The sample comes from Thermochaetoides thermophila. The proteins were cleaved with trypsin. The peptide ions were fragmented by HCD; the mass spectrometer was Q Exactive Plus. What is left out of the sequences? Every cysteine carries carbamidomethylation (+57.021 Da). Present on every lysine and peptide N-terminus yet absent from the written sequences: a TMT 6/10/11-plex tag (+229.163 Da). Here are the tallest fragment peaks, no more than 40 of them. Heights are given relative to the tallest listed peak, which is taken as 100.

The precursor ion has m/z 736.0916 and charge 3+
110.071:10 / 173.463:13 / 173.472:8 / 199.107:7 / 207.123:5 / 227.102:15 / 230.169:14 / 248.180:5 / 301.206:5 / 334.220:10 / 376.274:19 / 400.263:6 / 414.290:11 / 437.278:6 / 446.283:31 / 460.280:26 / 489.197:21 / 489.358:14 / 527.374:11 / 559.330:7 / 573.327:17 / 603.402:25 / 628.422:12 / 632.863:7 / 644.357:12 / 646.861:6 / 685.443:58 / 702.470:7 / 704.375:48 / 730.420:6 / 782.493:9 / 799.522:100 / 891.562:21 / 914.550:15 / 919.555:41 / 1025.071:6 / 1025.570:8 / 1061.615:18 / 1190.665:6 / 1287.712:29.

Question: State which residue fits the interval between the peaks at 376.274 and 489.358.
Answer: Gap: 113.084 | Match: leucine or isoleucine (L/I) | Residue mass: 113.084

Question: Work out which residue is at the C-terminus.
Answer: K, that is, lysine.

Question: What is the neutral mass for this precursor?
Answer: 2205.253 Da, the result of (m/z minus 1.00728) times 3.

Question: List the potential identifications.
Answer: AILTGPHPEFDPVNLK
Confidence in the match: 0.99

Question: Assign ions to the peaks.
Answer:
imm(H): 110.071
internal PE-CO: 199.107
internal PE: 227.102
tag ion: 230.169
b1: 301.206
y1: 376.274
y5 2+: 400.263
b2: 414.290
b7 2+: 460.280
internal PEFD: 489.197
y2: 489.358
b3: 527.374
b9 2+: 573.327
y3: 603.402
b4: 628.422
y9 2+: 644.357
b10 2+: 646.861
b5: 685.443
y4: 702.470
b11 2+: 704.375
parent-NH3 3+: 730.420
b6: 782.493
y5: 799.522
a7: 891.562
y6: 914.550
b7: 919.555
y7: 1061.615
y8: 1190.665
y9: 1287.712

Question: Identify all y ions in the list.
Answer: y1, y2, y3, y4, y5, y6, y7, y8 and y9.

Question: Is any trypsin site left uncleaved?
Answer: It has none.